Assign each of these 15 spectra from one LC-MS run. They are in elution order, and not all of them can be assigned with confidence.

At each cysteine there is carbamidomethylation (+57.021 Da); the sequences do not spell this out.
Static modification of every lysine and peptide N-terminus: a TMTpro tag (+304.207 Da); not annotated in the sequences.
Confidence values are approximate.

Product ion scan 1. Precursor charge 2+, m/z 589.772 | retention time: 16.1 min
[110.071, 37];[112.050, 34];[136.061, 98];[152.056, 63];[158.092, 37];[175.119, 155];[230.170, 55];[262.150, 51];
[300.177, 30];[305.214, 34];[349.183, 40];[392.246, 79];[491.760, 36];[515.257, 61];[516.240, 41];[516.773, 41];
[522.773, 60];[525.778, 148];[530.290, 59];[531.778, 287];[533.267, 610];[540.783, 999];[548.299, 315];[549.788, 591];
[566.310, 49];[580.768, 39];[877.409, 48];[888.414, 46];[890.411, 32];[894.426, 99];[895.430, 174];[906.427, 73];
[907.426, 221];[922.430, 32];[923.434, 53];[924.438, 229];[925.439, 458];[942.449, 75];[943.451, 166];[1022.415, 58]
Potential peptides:
1. SSS[+79.9663]PSSSR	high, 90%
2. SS[+79.9663]SPSSSR	very low, 10%
The site of the modification is ambiguous.
Mods: phosphorylation on S3
Matched intensity: 42%
Stretches of unproven order: S2-S3, P4-S5
Fragment annotation (first sequence): [(158.092, "y1-NH3"), (175.119, "y1"), (262.150, "y2"), (305.214, "cleaved tag"), (349.183, "y3"), (392.246, "b1"), (515.257, "y5-H2O"), (516.240, "y5-NH3"), (533.267, "y5"), (540.783, "prec-H3PO4(2+)"), (548.299, "b3-H3PO4"), (580.768, "prec-H2O(2+)")]

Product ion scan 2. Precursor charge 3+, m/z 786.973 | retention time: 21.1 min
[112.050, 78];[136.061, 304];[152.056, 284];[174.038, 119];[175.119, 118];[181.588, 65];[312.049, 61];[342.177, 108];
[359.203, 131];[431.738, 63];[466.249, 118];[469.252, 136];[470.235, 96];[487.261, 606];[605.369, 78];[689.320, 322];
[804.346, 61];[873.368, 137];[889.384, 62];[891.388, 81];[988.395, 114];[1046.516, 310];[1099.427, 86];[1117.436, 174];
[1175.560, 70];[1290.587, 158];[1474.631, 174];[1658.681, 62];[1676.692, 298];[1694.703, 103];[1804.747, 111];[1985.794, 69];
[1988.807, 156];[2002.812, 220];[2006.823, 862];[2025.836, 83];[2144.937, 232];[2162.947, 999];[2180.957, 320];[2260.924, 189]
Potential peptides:
1. SGRQES[+79.9663]DEDS[+79.9663]DSDQPSR	very high, 99%
Mods: phosphorylation on S6 and phosphorylation on S10
Matched intensity: 36%
Organism: Mus musculus
Stretches of unproven order: S1-R3, Q4-E5, S6-S10, S12-D13, P15-S16
Fragment annotation: [(175.119, "y1"), (342.177, "y3-NH3"), (359.203, "y3"), (431.738, "b5(2+)"), (466.249, "b6-H3PO4(2+)"), (469.252, "y4-H2O"), (470.235, "y4-NH3"), (487.261, "y4"), (605.369, "b3"), (689.320, "y6"), (804.346, "y7"), (873.368, "y8-H3PO4"), (988.395, "y9-H3PO4"), (1046.516, "b7-H3PO4"), (1117.436, "y10-H3PO4"), (1175.560, "b8-H3PO4"), (1290.587, "b9-H3PO4")]

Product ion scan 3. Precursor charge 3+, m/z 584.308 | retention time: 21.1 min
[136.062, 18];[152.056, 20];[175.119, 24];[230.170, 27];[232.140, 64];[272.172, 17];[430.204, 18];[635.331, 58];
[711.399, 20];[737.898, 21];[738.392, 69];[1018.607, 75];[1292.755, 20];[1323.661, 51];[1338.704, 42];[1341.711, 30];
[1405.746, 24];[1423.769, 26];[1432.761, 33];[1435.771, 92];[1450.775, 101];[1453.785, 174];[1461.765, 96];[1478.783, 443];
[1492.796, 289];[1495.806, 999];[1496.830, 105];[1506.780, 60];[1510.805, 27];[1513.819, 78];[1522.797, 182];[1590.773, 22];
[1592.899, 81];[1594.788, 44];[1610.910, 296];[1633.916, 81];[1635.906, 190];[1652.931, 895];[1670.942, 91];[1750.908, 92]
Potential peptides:
1. SQDRKS[+79.9663]EGR	high, 90%
Mods: phosphorylation on S6
Matched intensity: 7%
Organism: Mus musculus
Stretches of unproven order: S1-D3, R4-E7
Fragment annotation: [(175.119, "y1"), (232.140, "y2"), (430.204, "y4-H3PO4"), (635.331, "b3"), (711.399, "b7-H3PO4(2+)"), (1018.607, "y6-H3PO4"), (1292.755, "b6-H3PO4"), (1750.908, "prec")]

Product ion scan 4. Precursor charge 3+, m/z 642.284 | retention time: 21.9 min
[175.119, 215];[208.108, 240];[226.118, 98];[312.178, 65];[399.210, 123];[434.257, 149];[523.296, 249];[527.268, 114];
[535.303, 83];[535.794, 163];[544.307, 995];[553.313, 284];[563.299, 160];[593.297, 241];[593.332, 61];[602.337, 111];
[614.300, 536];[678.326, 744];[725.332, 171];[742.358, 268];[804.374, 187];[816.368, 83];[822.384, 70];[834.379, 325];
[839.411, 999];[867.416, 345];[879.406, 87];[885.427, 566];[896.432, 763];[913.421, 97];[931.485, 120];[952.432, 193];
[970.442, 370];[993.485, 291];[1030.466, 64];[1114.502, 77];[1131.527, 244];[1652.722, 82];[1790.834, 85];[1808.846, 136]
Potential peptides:
1. EEDSS[+79.9663]PGPQSQSHR	moderate, 65%
2. EEDS[+79.9663]SPGPQSQSHR	very low, 30%
The site of the modification is ambiguous.
Fragment annotation (first sequence): [(175.119, "y1"), (226.118, "internal-PQ"), (312.178, "y2"), (399.210, "y3"), (434.257, "b1"), (527.268, "y4"), (535.303, "a2"), (563.299, "b2"), (614.300, "y5"), (678.326, "b3"), (725.332, "y6-NH3"), (742.358, "y6"), (822.384, "y7-NH3"), (834.379, "b5-H3PO4"), (839.411, "y7"), (879.406, "y8-NH3"), (896.432, "y8"), (993.485, "y9")]

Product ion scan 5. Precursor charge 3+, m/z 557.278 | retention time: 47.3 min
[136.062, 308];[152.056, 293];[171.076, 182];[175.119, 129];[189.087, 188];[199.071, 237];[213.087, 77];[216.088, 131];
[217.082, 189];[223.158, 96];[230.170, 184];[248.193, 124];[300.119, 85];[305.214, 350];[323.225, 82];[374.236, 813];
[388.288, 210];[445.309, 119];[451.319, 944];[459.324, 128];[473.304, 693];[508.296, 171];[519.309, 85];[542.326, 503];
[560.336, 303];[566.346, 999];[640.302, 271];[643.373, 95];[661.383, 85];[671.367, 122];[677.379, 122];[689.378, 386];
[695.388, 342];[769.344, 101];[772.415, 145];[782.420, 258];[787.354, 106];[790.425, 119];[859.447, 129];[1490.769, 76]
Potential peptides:
1. S[+79.9663]VSETSEDK	very high, 99%
Mods: phosphorylation on S1
Matched intensity: 58%
Organism: Mus musculus
Stretches of unproven order: S1-E4
Fragment annotation: [(171.076, "internal-TS-H2O"), (189.087, "internal-TS"), (199.071, "internal-SE-H2O"), (217.082, "internal-SE"), (305.214, "cleaved tag"), (451.319, "y1"), (473.304, "b2-H3PO4"), (560.336, "b3-H3PO4"), (566.346, "y2"), (640.302, "b3-H2O"), (677.379, "y3-H2O"), (689.378, "b4-H3PO4"), (695.388, "y3"), (769.344, "b4-H2O"), (782.420, "y4"), (787.354, "b4"), (790.425, "b5-H3PO4")]

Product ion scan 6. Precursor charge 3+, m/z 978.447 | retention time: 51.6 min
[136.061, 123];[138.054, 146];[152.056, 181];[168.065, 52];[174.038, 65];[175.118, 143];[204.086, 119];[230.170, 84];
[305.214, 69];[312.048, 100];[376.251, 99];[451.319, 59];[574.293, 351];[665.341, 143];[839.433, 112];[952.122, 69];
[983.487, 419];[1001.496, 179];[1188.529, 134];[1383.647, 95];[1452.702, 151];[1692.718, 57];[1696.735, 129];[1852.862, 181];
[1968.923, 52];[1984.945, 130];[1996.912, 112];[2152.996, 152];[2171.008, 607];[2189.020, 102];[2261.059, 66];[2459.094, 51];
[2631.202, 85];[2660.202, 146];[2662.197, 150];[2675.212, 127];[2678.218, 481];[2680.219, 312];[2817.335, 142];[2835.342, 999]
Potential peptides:
1. ASSDGEGTMSRPASVDGSPVS[+79.9663]PSTNR	high, 90%
Mods: phosphorylation on S21
Matched intensity: 38%
Organism: Mus musculus
Stretches of unproven order: S2-D4, G5-R11, P12-D16, G17-S18, P19-S21, P22-N25
Fragment annotation: [(175.118, "y1"), (305.214, "cleaved tag"), (376.251, "b1"), (574.293, "y5"), (665.341, "b4"), (839.433, "y8-H3PO4"), (983.487, "y10-H3PO4"), (1383.647, "b11"), (1452.702, "y15-H3PO4"), (1852.862, "b16"), (1968.923, "a18"), (1984.945, "y20-H3PO4"), (1996.912, "b18"), (2171.008, "y22-H3PO4")]

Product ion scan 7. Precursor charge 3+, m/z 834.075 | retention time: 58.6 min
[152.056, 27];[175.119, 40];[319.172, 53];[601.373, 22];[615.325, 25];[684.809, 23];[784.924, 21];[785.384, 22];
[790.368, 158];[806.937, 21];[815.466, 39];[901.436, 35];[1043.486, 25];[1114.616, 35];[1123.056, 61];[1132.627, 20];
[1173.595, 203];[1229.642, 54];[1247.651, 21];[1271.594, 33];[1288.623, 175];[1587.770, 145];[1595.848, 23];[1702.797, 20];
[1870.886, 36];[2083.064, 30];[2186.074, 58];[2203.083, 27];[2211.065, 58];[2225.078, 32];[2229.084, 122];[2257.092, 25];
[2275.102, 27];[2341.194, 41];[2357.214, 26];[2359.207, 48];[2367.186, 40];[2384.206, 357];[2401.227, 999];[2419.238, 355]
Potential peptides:
1. ARS[+79.9663]VDALDDINRPGSTESGR	high, 90%
Mods: phosphorylation on S3
Matched intensity: 32%
Organism: Mus musculus
Stretches of unproven order: A1-S3, A6-D8, I10-R12, P13-E17, S18-G19
Fragment annotation: [(175.119, "y1"), (319.172, "y3"), (601.373, "b3-H3PO4"), (615.325, "b9-H3PO4(2+)"), (785.384, "y15-H2O(2+)"), (790.368, "y8"), (806.937, "b12-H3PO4(2+)"), (815.466, "b5-H3PO4"), (901.436, "y17(2+)"), (1043.486, "y10-NH3"), (1114.616, "b8-H3PO4"), (1173.595, "y11"), (1229.642, "b9-H3PO4"), (1271.594, "y12-NH3"), (1288.623, "y12"), (1587.770, "y15"), (1702.797, "y16"), (1870.886, "y18-H3PO4")]

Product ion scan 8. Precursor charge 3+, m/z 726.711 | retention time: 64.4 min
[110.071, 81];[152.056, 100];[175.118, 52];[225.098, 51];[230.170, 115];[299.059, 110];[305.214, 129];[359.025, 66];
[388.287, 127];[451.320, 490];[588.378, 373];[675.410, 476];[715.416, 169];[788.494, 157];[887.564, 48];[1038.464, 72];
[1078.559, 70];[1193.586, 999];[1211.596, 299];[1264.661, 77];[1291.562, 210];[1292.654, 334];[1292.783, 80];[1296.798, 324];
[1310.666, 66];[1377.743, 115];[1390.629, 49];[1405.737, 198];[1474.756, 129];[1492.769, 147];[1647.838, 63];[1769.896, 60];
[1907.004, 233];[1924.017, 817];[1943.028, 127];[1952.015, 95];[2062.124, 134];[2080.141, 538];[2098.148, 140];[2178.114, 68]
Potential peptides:
1. RQGS[+79.9663]FSEDVISHK	moderate, 65%
2. RQGSFS[+79.9663]EDVISHK	very low, 30%
The site of the modification is ambiguous.
Organism: Mus musculus
Fragment annotation (first sequence): [(110.071, "immonium H"), (225.098, "internal-SH"), (305.214, "cleaved tag"), (451.320, "y1"), (588.378, "y2"), (675.410, "y3"), (715.416, "b4-H3PO4"), (788.494, "y4"), (887.564, "y5"), (1078.559, "b7-H3PO4"), (1193.586, "b8-H3PO4"), (1291.562, "b8"), (1292.654, "b9-H3PO4"), (1390.629, "b9"), (1405.737, "b10-H3PO4"), (1492.769, "b11-H3PO4"), (2178.114, "prec")]

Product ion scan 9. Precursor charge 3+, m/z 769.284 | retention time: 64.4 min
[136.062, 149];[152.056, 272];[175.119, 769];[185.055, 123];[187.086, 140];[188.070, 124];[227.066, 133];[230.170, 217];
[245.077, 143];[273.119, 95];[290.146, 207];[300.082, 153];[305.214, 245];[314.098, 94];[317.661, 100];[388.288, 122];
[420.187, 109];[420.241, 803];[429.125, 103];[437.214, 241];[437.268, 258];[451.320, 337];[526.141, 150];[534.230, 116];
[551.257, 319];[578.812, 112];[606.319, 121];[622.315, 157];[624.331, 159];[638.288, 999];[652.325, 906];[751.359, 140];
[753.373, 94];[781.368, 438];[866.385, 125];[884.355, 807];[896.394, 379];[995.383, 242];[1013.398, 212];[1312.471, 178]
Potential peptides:
1. M[+15.9949]EEEGS[+79.9663]EDNGLEEDS[+79.9663]R	low, 50%
2. M[+15.9949]EEEGS[+79.9663]EDNGLEES[+79.9663]DR	very low, 10%
The peaks leave doubt about the order of one residue pair.
Fragment annotation (first sequence): [(175.119, "y1"), (305.214, "cleaved tag"), (896.394, "b5"), (1312.471, "y11-H3PO4")]

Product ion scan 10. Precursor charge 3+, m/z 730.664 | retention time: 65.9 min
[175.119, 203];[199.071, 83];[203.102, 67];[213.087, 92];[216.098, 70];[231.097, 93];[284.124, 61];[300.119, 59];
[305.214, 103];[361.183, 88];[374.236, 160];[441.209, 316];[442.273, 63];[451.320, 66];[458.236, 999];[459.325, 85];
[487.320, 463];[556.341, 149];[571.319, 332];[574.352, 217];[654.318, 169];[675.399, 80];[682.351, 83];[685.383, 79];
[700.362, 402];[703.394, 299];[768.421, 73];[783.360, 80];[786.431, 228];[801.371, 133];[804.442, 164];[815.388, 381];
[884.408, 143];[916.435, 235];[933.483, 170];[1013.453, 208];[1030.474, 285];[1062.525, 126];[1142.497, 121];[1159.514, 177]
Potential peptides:
1. S[+79.9663]ISETEENTDELPGER	very high, 99%
Mods: phosphorylation on S1
Matched intensity: 85%
Organism: Mus musculus
Stretches of unproven order: S1-E4, T5-E6, G14-E15
Fragment annotation: [(175.119, "y1"), (203.102, "internal-ET-CO"), (213.087, "internal-ET-H2O"), (216.098, "internal-NT"), (231.097, "internal-ET"), (284.124, "internal-PGE"), (305.214, "cleaved tag"), (361.183, "y3"), (441.209, "y4-NH3"), (458.236, "y4"), (487.320, "b2-H3PO4"), (571.319, "y5"), (574.352, "b3-H3PO4"), (654.318, "b3-H2O"), (682.351, "y6-H2O"), (700.362, "y6"), (703.394, "b4-H3PO4"), (783.360, "b4-H2O"), (801.371, "b4"), (804.442, "b5-H3PO4"), (815.388, "y7"), (884.408, "b5-H2O"), (916.435, "y8"), (933.483, "b6-H3PO4"), (1013.453, "b6-H2O"), (1030.474, "y9"), (1062.525, "b7-H3PO4"), (1142.497, "b7-H2O"), (1159.514, "y10")]

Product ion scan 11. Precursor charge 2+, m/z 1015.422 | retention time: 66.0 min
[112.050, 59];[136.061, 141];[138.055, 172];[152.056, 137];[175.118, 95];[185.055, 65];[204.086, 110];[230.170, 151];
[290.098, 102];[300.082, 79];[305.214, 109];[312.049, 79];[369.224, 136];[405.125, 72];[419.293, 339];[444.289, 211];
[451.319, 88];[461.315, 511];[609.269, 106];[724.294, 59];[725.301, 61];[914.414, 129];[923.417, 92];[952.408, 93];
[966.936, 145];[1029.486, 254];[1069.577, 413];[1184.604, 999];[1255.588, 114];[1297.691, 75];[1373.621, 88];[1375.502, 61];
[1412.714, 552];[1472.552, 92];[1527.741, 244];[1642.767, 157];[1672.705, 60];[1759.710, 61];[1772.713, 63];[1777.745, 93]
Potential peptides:
1. RPPPAMDDLDDDS[+79.9663]DS	high, 90%
2. RPPPAMDDLDDDSDS[+79.9663]	very low, 10%
The site of the modification is ambiguous.
Mods: phosphorylation on S13
Matched intensity: 50%
Organism: Mus musculus
Stretches of unproven order: P2-D7, S13-S15
Fragment annotation (first sequence): [(290.098, "y3-H3PO4"), (305.214, "cleaved tag"), (405.125, "y4-H3PO4"), (461.315, "b1"), (609.269, "internal-PPPAMD"), (1069.577, "b7"), (1184.604, "b8"), (1297.691, "b9"), (1412.714, "b10"), (1527.741, "b11"), (1642.767, "b12")]

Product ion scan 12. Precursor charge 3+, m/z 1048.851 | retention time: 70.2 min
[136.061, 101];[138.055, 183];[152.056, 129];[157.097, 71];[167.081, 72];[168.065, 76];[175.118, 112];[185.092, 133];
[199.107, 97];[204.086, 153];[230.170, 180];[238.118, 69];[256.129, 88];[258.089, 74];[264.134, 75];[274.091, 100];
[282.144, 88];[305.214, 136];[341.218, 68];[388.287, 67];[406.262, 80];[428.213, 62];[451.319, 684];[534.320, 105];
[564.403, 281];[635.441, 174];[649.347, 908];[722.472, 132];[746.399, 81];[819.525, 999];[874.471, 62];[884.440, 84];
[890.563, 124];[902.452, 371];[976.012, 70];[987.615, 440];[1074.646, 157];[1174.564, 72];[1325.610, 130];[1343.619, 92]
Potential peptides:
1. TQDPSS[+79.9663]PCTTPSPTTQSPAPSAIK	low, 60%
2. TQDPS[+79.9663]SPCTTPSPTTQSPAPSAIK	very low, 25%
3. TQDPSSPCTTPS[+79.9663]PTTQSPAPSAIK	very low, 5%
The site of the modification is ambiguous.
Organism: Mus musculus
Fragment annotation (first sequence): [(157.097, "internal-PS-CO"), (167.081, "internal-PS-H2O"), (185.092, "internal-PS"), (199.107, "internal-TP"), (238.118, "internal-SPA-H2O"), (256.129, "internal-SPA"), (258.089, "internal-PC"), (264.134, "internal-PSP-H2O"), (282.144, "internal-PSP"), (305.214, "cleaved tag"), (406.262, "b1"), (428.213, "internal-PTTQ"), (451.319, "y1"), (534.320, "b2"), (564.403, "y2"), (635.441, "y3"), (649.347, "b3"), (722.472, "y4"), (746.399, "b4"), (819.525, "y5"), (890.563, "y6"), (902.452, "b6-H3PO4"), (987.615, "y7"), (1074.646, "y8")]

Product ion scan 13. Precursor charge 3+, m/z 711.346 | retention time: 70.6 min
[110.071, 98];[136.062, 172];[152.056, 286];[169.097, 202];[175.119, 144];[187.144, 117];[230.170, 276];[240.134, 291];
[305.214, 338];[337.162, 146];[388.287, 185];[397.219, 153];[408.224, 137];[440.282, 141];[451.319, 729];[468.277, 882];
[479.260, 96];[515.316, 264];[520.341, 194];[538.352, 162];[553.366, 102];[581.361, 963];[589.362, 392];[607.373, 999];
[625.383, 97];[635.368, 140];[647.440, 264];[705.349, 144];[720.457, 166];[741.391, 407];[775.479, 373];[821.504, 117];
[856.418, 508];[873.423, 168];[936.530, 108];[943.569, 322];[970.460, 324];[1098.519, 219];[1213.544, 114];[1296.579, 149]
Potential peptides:
1. YICDNQDTIS[+79.9663]SK	moderate, 75%
2. YICDNQDTISS[+79.9663]K	very low, 25%
The site of the modification is ambiguous.
Organism: Bos taurus
Fragment annotation (first sequence): [(305.214, "cleaved tag"), (440.282, "a1"), (451.319, "y1"), (468.277, "b1"), (520.341, "y2-H2O"), (538.352, "y2"), (553.366, "a2"), (581.361, "b2"), (607.373, "y3-H3PO4"), (705.349, "y3"), (720.457, "y4-H3PO4"), (741.391, "b3"), (821.504, "y5-H3PO4"), (856.418, "b4"), (936.530, "y6-H3PO4"), (970.460, "b5"), (1098.519, "b6"), (1213.544, "b7"), (1296.579, "b8-H2O")]

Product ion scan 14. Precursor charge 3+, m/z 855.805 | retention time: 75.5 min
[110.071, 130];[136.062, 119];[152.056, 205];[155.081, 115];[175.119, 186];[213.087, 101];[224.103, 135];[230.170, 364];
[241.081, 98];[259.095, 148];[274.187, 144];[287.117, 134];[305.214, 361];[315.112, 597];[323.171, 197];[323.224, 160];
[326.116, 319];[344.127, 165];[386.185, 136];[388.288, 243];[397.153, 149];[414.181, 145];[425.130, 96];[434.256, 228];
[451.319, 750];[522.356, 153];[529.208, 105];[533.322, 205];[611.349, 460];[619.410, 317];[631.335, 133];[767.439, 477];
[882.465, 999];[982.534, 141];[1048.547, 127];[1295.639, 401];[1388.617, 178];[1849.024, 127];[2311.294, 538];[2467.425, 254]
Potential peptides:
1. EVIEASDKEGLS[+79.9663]PAK	high, 90%
Mods: phosphorylation on S12
Matched intensity: 33%
Stretches of unproven order: I3-D7, K8-S12
Fragment annotation: [(305.214, "cleaved tag"), (434.256, "b1"), (451.319, "y1"), (522.356, "y2"), (533.322, "b2"), (619.410, "y3"), (882.465, "y5-NH3"), (1048.547, "b7"), (1849.024, "b12-H3PO4")]

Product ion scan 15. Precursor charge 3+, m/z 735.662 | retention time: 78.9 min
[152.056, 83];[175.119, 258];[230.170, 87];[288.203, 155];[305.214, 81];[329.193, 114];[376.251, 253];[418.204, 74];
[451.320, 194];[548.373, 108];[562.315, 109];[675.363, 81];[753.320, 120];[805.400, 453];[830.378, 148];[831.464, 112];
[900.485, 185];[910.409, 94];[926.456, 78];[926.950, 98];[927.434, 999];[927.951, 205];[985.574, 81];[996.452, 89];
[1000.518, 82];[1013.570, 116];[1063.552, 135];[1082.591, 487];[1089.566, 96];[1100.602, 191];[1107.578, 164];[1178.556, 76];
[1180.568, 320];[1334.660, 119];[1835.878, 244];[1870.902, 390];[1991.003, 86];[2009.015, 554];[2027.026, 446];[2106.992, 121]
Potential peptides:
1. APSDRS[+79.9663]LS[+79.9663]PPWEQDR	very high, 99%
Mods: phosphorylation on S6 and phosphorylation on S8
Matched intensity: 37%
Organism: Mus musculus
Stretches of unproven order: P2-D4, S6-S8, P10-E12, Q13-D14
Fragment annotation: [(175.119, "y1"), (305.214, "cleaved tag"), (376.251, "b1"), (418.204, "y3"), (675.363, "b4"), (753.320, "internal-PPWEQD"), (830.378, "y6"), (831.464, "b5"), (900.485, "b6-H3PO4"), (910.409, "y7-NH3"), (927.434, "y7"), (996.452, "y8-H3PO4"), (1013.570, "b7-H3PO4"), (1180.568, "b8-H3PO4")]

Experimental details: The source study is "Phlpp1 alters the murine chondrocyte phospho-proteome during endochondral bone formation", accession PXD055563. Taxon: Mus musculus. Recorded for this sample: material: chondrocytes; extract: phosphopeptide enriched (Fe-NTA); fraction: 07. Peptides were generated by digestion with trypsin. Mass spectrometer used: Orbitrap Fusion Lumos.